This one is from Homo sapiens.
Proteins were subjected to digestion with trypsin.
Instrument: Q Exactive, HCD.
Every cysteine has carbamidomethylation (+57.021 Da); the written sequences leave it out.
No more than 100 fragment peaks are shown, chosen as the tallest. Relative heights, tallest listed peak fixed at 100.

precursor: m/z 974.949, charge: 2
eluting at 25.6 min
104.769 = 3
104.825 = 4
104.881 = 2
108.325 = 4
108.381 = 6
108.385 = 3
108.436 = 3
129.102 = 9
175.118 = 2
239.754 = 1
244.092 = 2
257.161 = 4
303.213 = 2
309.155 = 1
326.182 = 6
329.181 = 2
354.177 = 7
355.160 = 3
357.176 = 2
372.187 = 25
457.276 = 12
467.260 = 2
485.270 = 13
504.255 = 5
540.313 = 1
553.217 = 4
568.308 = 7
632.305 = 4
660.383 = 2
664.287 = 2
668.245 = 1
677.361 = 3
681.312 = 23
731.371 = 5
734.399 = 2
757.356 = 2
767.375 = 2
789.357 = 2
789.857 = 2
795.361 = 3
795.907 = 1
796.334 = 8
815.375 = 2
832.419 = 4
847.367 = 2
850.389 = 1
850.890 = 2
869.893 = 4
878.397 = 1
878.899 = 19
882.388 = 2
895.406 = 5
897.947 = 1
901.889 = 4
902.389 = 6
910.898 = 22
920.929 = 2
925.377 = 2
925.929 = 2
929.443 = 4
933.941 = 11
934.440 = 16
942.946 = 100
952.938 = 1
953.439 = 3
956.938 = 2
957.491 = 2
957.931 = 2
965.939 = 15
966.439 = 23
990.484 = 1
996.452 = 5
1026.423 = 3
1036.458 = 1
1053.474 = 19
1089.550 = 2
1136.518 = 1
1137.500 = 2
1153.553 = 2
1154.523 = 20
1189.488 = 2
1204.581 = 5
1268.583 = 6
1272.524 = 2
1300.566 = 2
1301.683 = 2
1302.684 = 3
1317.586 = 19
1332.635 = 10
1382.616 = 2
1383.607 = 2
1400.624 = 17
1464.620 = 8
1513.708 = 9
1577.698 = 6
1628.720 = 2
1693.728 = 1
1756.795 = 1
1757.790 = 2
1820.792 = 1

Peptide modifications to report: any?
Yes. Reportable: oxidation on M6 and dioxidation on W14.

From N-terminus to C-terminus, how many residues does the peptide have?
Length: 16 residues.

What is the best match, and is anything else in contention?
KGADIM(ox)YTGTVDCW(diox)RK
Reliability: 0.90

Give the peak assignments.
303.213: y(2) +RK
681.312: y(4) +CW(diox)
796.334: y(5) +D
895.406: y(6) +V
996.452: y(7) +T
1053.474: y(8) +G
1154.523: y(9) +T
1317.586: y(10) +Y
1464.620: y(11) +M(ox)
1577.698: y(12) +I
789.357: y(12)++
882.388: y(14)++ +AD
1820.792: y(15) +G
910.898: y(15)++
257.161: b(3) +KGA
372.187: b(4) +D
485.270: b(5) +I
632.305: b(6) +M(ox)
795.361: b(7) +Y
953.439: b(9) +TG
1153.553: b(11) +TV
1268.583: b(12) +D
901.889: b(15)++ +CW(diox)R
129.102: y(1)-H2O
504.255: y(3)-NH3
664.287: y(4)-NH3
1137.500: y(9)-NH3
1300.566: y(10)-NH3
1400.624: y(11)-CH4SO
1513.708: y(12)-CH4SO
757.356: y(12)-CH4SO++
850.389: y(14)-CH4SO++
1756.795: y(15)-CH4SO
878.899: y(15)-CH4SO++
902.389: y(15)-NH3++
354.177: b(4)-H2O
355.160: b(4)-NH3
467.260: b(5)-H2O
568.308: b(6)-CH4SO
731.371: b(7)-CH4SO
832.419: b(8)-CH4SO
878.397: b(8)-H2O
990.484: b(10)-CH4SO
1089.550: b(11)-CH4SO
1136.518: b(11)-NH3
1204.581: b(12)-CH4SO
457.276: a(5)
767.375: a(7)
942.946: prec-CH4SO++
965.939: prec-H2O++
966.439: prec-NH3++
244.092: int. GAD
357.176: int. GADI
789.857: y(12)++ isotope
850.890: y(14)-CH4SO++ isotope
1757.790: y(15)-CH4SO isotope

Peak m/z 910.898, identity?
The peak at m/z 910.898 is assigned to y(15)++, which represents the last 15 residues (GADIMYTGTVDCWRK), charge 2+.